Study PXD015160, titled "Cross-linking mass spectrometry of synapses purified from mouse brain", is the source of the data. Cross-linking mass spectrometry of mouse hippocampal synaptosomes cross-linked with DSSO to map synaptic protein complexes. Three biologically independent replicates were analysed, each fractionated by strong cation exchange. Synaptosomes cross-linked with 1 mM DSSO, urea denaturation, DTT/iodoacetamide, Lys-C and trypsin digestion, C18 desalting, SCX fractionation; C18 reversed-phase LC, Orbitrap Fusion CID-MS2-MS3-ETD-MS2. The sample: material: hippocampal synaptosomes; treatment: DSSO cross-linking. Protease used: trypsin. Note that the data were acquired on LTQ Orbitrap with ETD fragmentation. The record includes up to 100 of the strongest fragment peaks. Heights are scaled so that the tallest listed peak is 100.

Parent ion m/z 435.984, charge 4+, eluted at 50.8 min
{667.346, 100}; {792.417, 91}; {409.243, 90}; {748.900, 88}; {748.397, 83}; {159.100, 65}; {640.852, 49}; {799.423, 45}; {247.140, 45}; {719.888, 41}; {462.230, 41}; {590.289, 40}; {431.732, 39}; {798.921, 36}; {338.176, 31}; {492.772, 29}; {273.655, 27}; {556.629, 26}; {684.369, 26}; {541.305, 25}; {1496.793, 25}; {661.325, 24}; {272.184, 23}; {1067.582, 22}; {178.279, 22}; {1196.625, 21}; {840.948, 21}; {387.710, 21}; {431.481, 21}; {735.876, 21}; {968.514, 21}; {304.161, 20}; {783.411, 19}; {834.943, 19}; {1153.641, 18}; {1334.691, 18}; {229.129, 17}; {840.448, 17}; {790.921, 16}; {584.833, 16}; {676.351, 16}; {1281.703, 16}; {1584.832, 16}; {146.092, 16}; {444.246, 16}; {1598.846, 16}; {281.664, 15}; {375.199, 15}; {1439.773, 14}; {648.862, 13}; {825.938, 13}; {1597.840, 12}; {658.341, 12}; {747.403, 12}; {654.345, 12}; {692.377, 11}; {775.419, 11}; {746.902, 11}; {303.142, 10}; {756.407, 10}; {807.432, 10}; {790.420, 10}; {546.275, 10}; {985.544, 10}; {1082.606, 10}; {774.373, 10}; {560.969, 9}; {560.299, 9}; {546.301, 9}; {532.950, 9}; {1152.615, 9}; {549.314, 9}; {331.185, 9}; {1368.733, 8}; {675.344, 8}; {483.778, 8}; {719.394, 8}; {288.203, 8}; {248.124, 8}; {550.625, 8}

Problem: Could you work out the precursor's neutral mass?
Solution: 1739.907 Da, which is the difference m/z − 1.00728 multiplied by 4.

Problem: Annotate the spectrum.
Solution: {"c2": 146.092, "z1": 159.100, "c3": 247.140, "z2": 272.184, "z4^2+": 273.655, "y2": 288.203, "c4": 304.161, "z5^2+": 338.176, "c5": 375.199, "z6^2+": 387.710, "z3": 409.243, "c6": 462.230, "z15^3+": 532.950, "z9^2+": 541.305, "z4": 546.301, "z16^3+": 556.629, "c7": 590.289, "z11^2+": 640.852, "c8": 661.325, "c14^2+": 667.346, "z5": 675.344, "z5+H": 676.351, "z12^2+": 684.369, "z13^2+": 719.888, "c15^2+": 735.876, "z14^2+": 748.397, "z14^2+ isotope": 748.900, "z6+H": 775.419, "c16^2+": 792.417, "z15^2+": 798.921, "z15^2+ isotope": 799.423, "c11": 968.514, "c12": 1067.582, "z9+H": 1082.606, "z10+H": 1153.641, "c13": 1196.625, "z11+H": 1281.703, "z12+H": 1368.733, "z13+H": 1439.773, "z14+H": 1496.793, "z15+H": 1597.840, "z15+H isotope": 1598.846}

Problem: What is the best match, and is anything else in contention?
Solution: GATGASQALPPVEHHIR - secure

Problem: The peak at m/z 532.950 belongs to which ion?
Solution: Assignment for m/z 532.950: z15^3+, i.e. the last 15 residues (TGASQALPPVEHHIR), charge 3+.

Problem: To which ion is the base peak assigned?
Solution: The identity of the m/z 667.346 peak is c14^2+: the first 14 residues (GATGASQALPPVEH), charge 2+.